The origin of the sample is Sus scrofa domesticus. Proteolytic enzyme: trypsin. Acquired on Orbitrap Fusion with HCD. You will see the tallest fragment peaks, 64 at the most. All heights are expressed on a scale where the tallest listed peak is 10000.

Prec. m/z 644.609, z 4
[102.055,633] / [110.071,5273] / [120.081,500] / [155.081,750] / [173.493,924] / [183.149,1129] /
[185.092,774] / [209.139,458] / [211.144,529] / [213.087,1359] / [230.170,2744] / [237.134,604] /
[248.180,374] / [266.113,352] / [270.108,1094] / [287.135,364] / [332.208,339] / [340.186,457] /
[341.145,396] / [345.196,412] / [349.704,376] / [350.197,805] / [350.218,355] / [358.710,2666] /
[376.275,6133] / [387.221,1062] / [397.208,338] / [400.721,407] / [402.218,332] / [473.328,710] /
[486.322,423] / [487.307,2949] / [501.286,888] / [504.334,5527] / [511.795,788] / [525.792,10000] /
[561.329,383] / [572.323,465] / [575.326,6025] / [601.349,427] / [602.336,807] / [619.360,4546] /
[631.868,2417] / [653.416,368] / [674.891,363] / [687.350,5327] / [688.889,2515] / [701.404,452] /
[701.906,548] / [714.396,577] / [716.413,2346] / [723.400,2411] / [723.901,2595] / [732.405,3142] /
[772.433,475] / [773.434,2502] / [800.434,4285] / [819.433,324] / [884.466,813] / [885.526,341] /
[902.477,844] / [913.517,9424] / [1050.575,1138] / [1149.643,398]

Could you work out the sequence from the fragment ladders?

Precursor (4+) at m/z 644.609: neutral mass 2574.407 Da.

We read the y series from the C-terminus, starting from water plus a proton (19.018):
y1 376.275: +357.257 = K(+229.16)
y2 504.334: +128.059 = Q
y3 619.360: +115.026 = D
y4 716.413: +97.053 = P
y5 773.434: +57.021 = G
y6 902.477: +129.043 = E
Step from the final y ion to the whole peptide (MH+): 1672.94 = a gap that this step does not resolve

b ladder, starting at 1.007 for a proton, read from the N-terminus:
b1 345.196: +344.189 = D with the terminal +229.16
b2 402.218: +57.022 = G
b3 501.286: +99.068 = V
b4 572.323: +71.037 = A
b5 687.350: +115.027 = D
b6 800.434: +113.084 = L/I
b7 913.517: +113.083 = L/I
b8 1050.575: +137.058 = H
b9 1149.643: +99.068 = V

Joining the ladders at b 1149.643 and y 902.477: 524.30 = a gap that this step does not resolve

That gives (+229.16)-DGVADLLHV[gap 524.30]EGPDQK(+229.16); these steps do not settle the rest. Read L as L or I.

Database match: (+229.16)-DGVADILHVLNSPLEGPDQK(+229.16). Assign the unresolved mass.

LNSPL weighs 524.296, for the gap of 524.30.
Total: 2574.406 Da calculated, 2574.407 Da from the precursor.

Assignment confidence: 99%
Matched peaks:
- Imm-E, 102.055
- Imm-H, 110.071
- int(GP), 155.081
- int(PL-CO), 183.149
- int(SP), 185.092
- int(HV-CO), 209.139
- int(PL), 211.144
- int(PD), 213.087
- intact tag, 230.170
- int(HV), 237.134
- int(GPD), 270.108
- int(PLE), 340.186
- int(PDQ), 341.145
- b1, 345.196
- y4-H2O(2+), 349.704
- y4-NH3(2+), 350.197
- int(LHV), 350.218
- y4(2+), 358.710
- y1, 376.275
- y5(2+), 387.221
- int(PLEG), 397.208
- b2, 402.218
- y2-H2O, 486.322
- y2-NH3, 487.307
- b3, 501.286
- y2, 504.334
- b8(2+), 525.792
- b4, 572.323
- b9(2+), 575.326
- y3-H2O, 601.349
- y3-NH3, 602.336
- y3, 619.360
- b10(2+), 631.868
- b5, 687.350
- b11(2+), 688.889
- y4, 716.413
- b12-H2O(2+), 723.400
- b12-H2O(2+) M+1, 723.901
- b12(2+), 732.405
- y5, 773.434
- b6, 800.434
- y6-H2O, 884.466
- a7, 885.526
- y6, 902.477
- b7, 913.517
- b8, 1050.575
- b9, 1149.643